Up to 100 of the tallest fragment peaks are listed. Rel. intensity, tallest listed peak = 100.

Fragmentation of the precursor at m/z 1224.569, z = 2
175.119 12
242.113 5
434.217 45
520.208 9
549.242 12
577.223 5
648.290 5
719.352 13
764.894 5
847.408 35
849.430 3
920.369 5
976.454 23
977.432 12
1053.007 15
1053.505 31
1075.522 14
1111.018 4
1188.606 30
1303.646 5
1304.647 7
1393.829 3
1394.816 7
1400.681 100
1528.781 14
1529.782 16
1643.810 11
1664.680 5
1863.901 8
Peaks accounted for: {"1400.681": "y13", "434.217": "y3", "847.408": "y8", "1053.505": "y20 2+ 13C", "1188.606": "y11", "976.454": "y9", "1529.782": "y14 13C", "1053.007": "y20 2+", "1528.781": "y14", "1075.522": "y10", "719.352": "y6", "549.242": "y4", "175.119": "y1", "1643.810": "y15", "520.208": "int PSGYD", "1863.901": "y17", "1304.647": "y12 13C", "920.369": "b9", "1303.646": "y12", "764.894": "y14 2+", "242.113": "int GPS"}
Interpretation: VEDGPSGYDKPDLVEGAGIDVC[+57.0215]R (99%)
Mods: carbamidomethylation on C22 | Theoretical neutral mass: 2447.1275 Da | Bond coverage: 14 of 22 | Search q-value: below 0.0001

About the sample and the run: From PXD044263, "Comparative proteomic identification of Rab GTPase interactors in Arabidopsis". Sampled organism(s): Arabidopsis thaliana. Sample details: strain: Col-0; material: roots; treatment: naphthyl acetic acid; dose: 5 µM; time: 3 days after treatment (17 days growth); medium: 0.3x Murashige and Skoog, 1% sucrose, liquid; extract: anti-GFP co-immunoprecipitation of crosslinked microsomes. enzyme=trypsin. Spectra were acquired on Q Exactive.